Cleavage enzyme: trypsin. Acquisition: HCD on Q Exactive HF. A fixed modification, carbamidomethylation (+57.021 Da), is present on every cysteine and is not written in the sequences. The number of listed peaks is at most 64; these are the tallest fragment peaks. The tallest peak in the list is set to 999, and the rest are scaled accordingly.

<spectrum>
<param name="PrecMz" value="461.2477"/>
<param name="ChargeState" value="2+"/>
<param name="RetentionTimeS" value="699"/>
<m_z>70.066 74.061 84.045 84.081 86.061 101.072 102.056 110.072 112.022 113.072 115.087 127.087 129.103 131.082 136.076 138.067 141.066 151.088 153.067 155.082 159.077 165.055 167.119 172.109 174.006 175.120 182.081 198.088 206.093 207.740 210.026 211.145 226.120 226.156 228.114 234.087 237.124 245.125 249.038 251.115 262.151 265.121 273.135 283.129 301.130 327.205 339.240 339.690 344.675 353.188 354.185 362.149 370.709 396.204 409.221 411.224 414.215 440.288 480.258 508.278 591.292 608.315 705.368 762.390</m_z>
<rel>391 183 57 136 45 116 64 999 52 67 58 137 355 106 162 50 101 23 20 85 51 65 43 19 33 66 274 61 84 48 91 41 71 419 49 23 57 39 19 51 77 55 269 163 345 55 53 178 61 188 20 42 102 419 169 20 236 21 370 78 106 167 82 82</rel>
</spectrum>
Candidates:
  HYLPKTY (confident)
PTMs: none
Monoisotopic mass: 920.4756 Da
Mass error: +5.7 ppm
Backbone bonds with an ion: 5 of 6
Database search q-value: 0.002
Measured neutral mass: 920.481 Da
Peptide ends: one end was not made by the enzyme
Order not shown by the fragments: H1-Y2
Fragment matches:
- 70.066: imm(P)
- 74.061: imm(T)
- 84.081: imm(K-NH3)
- 110.072: imm(H)
- 136.076: imm(Y)
- 182.081: y1
- 211.145: internal LP
- 226.156: internal PK
- 265.121: y2-H2O
- 273.135: a2
- 283.129: y2
- 301.130: b2
- 327.205: internal PKT
- 339.240: internal LPK
- 370.709: b6(2+)
- 396.204: b3-H2O
- 411.224: y3
- 414.215: b3
- 440.288: internal LPKT
- 508.278: y4